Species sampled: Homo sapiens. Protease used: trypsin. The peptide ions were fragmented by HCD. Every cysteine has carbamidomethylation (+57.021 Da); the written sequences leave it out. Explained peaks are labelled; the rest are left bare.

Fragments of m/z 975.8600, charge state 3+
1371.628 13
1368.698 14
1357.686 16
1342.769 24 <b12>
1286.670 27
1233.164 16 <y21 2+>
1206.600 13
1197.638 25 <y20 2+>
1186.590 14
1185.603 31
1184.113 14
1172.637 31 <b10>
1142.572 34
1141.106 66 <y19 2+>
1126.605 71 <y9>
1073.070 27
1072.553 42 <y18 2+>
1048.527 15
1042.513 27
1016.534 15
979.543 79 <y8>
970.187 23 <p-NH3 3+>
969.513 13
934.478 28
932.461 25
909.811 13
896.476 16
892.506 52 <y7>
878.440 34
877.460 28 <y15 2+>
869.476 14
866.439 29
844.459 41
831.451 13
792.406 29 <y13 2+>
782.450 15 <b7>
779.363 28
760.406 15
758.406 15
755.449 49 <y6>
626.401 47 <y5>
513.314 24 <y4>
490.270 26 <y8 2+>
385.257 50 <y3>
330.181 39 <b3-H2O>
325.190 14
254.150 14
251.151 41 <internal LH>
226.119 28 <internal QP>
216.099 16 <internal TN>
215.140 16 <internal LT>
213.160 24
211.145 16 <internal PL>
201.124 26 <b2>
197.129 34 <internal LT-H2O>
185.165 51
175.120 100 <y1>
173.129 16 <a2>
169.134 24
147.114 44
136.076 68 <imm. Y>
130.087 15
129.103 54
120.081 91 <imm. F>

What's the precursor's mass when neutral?
M = (m/z − 1.00728) × 3 = 2924.558 Da.

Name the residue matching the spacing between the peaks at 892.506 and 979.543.
Between the peaks lies a gap of 87.037, matching serine (S), for which the residue mass is 87.032.

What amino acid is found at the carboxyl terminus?
Arginine, written R.

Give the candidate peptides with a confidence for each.
VTFLALHNYLGLTNELFSHEIQPLR - confident

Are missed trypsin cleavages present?
It has none.